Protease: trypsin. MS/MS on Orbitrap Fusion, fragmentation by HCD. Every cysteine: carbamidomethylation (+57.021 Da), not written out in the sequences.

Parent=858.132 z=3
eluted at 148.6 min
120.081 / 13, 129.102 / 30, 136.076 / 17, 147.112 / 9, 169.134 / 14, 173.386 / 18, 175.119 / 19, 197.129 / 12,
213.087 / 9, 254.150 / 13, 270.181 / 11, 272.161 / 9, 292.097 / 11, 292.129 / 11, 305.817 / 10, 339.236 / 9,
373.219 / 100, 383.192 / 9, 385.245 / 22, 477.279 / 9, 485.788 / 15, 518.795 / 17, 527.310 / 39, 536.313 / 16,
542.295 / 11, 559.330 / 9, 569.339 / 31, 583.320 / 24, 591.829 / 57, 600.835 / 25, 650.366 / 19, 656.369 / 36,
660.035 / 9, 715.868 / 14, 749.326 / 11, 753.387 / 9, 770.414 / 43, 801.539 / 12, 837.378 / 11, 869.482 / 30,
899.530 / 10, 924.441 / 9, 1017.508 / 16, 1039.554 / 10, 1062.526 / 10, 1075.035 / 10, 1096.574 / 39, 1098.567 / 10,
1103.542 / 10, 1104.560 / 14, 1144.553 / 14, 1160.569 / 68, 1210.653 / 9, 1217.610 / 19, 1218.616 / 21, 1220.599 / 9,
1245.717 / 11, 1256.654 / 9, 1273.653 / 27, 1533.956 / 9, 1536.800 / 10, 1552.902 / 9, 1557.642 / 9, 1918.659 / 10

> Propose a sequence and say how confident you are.
QYAKPVIVATEVLGSM(ox)VNSPVPTR
Chance of being right: 99%

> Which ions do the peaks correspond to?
[(175.119, "y1"), (373.219, "y3"), (569.339, "y5"), (656.369, "y6"), (770.414, "y7"), (869.482, "y8"), (1103.542, "y10"), (1160.569, "y11"), (1273.653, "y12"), (292.129, "b2"), (899.530, "b8"), (485.788, "b9²⁺"), (536.313, "b10²⁺"), (600.835, "b11²⁺"), (650.366, "b12²⁺"), (753.387, "y7-NH3"), (1039.554, "y10-CH4SO"), (1096.574, "y11-CH4SO"), (477.279, "b9-NH3²⁺"), (527.310, "b10-H2O²⁺"), (591.829, "b11-H2O²⁺"), (169.134, "int PV-CO"), (197.129, "int PV"), (254.150, "int VAT-H2O"), (270.181, "int VLG"), (272.161, "int VAT"), (292.097, "int GSM(ox)"), (385.245, "int IVAT"), (136.076, "Imm-Y")]

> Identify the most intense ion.
Assignment for m/z 373.219: y3, i.e. the last 3 residues (PTR), charge 1+.